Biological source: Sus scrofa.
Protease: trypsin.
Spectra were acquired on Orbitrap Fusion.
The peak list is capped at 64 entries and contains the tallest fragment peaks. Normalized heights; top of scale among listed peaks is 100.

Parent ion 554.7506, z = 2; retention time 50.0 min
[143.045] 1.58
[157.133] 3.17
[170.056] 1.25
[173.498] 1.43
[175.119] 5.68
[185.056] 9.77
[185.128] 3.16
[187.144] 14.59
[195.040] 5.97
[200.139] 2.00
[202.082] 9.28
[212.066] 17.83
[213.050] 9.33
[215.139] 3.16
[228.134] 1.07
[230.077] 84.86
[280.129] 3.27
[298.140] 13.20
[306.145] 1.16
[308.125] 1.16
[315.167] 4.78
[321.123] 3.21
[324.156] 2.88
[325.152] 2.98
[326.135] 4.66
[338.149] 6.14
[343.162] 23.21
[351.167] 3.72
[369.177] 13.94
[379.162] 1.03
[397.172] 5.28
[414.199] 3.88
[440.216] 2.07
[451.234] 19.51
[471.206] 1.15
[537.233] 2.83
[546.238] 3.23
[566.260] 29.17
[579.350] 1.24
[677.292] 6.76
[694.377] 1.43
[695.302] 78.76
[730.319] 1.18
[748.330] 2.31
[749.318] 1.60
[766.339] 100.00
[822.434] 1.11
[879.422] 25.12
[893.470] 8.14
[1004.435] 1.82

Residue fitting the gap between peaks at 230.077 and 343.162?
The gap comes to 113.085. The residue that fits is leucine or isoleucine (L/I), residue mass 113.084.

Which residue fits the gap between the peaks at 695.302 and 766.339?
The spacing of 71.037 matches alanine (A), whose residue mass is 71.037.

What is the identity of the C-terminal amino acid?
Arginine, R.

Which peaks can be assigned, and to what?
157.133 = internal-LA-CO; 175.119 = y1; 185.128 = internal-LA; 200.139 = internal-NL-CO; 202.082 = a2; 212.066 = b2-H2O; 213.050 = b2-NH3; 228.134 = internal-NL; 230.077 = b2; 315.167 = a3; 321.123 = y2-NH3; 325.152 = b3-H2O; 326.135 = b3-NH3; 338.149 = y2; 343.162 = b3; 397.172 = b4-NH3; 414.199 = b4; 440.216 = y7++; 451.234 = y3; 546.238 = parent-NH3++; 566.260 = y4; 677.292 = y5-H2O; 695.302 = y5; 748.330 = y6-H2O; 749.318 = y6-NH3; 766.339 = y6; 879.422 = y7

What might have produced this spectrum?
DNLAEDIM[Dioxidation]R
Probability: 90%

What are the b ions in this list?
b2, b3 and b4.